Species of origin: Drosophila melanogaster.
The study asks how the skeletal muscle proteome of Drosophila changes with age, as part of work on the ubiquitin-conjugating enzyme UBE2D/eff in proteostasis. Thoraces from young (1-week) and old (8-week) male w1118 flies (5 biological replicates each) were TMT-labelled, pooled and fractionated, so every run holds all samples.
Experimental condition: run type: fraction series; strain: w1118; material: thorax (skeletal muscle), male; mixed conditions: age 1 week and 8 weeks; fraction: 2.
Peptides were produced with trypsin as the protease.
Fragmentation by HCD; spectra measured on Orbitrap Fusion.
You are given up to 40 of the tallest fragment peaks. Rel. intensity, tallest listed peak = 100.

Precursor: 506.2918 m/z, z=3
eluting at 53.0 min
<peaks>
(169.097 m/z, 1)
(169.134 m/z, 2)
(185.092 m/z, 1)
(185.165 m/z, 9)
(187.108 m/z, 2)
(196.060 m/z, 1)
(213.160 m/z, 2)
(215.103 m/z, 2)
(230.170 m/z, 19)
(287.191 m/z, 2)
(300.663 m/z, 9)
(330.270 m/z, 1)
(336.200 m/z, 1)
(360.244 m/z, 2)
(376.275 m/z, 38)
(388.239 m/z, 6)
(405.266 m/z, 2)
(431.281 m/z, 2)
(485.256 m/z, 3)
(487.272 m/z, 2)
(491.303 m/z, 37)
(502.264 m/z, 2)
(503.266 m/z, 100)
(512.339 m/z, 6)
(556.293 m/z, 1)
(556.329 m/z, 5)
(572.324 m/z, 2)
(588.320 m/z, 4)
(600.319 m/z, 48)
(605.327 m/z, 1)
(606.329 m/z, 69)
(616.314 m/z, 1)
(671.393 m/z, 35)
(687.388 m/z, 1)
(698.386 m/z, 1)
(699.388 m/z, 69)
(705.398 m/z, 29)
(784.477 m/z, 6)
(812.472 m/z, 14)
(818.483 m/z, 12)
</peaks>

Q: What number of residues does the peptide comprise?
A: 10 amino acid residues.

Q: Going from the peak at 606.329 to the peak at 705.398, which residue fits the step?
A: gap=99.069; residue=valine (V); residue mass=99.068

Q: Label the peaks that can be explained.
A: y1 = 376.275 | y2 = 491.303 | y3 = 606.329 | y4 = 705.398 | y5 = 818.483 | b1 = 287.191 | b2 = 388.239 | b3 = 503.266 | b4 = 600.319 | b5 = 699.388 | b6 = 812.472 | y3-H2O = 588.320 | y4-H2O = 687.388 | b3-H2O = 485.256 | a2 = 360.244 | a4 = 572.324 | a5 = 671.393 | a6 = 784.477 | int. VL-CO = 185.165 | int. VD-CO = 187.108 | int. VL = 213.160 | int. VD = 215.103 | whole tag = 230.170

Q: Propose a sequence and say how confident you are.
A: {"[+229.1629]-GTDPVLVDDK[+229.1629]": 0.99}

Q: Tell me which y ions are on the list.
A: y1, y2, y3, y4 and y5.

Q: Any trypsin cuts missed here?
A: Zero.